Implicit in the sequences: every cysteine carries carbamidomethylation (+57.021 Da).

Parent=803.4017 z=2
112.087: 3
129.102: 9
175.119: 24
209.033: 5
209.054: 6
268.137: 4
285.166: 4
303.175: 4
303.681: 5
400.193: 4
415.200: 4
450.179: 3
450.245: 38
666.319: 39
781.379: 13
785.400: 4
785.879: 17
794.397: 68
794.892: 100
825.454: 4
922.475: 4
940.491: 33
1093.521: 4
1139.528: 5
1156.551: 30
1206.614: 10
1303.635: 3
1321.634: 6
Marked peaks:
mz,ion
175.119,y1 +R
303.175,y2 +Q
450.245,y3 +F
666.319,y5 +TD
1093.521,y9
1206.614,y10 +L
1321.634,y11 +D
285.166,b2 +QR
400.193,b3 +D
825.454,b7
940.491,b8 +D
1156.551,b10 +TD
1303.635,b11 +F
268.137,b2-NH3
922.475,b8-H2O
1139.528,b10-NH3
794.397,precursor-H2O^2
794.892,precursor-NH3^2
112.087,imm(R-NH3)
Leading candidate: QRDLAQLDTDFQR
P(correct): 99%
Elemental formula: C67H108N22O24; Monoisotopic mass: 1604.7907 Da; Share of listed intensity explained: 85%; Precursor neutral mass: 1604.789 Da; Order not fixed by the main ion series: Q1-R2, A5-L7, T9-D10

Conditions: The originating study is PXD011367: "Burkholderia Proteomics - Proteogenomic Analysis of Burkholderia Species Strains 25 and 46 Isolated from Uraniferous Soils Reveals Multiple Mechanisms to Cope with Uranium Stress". In terms of species, the sample is from Burkholderia sp. H5.7(2011). Experimental condition: strain: SRS-46; genome: SAMN08567954; material: cells; treatment: uranyl nitrate; dose: 1000 µM uranium; time: 1 day; medium: 4 M medium with 0.04% yeast extract. Digestion was done with trypsin. MS used: Q Exactive.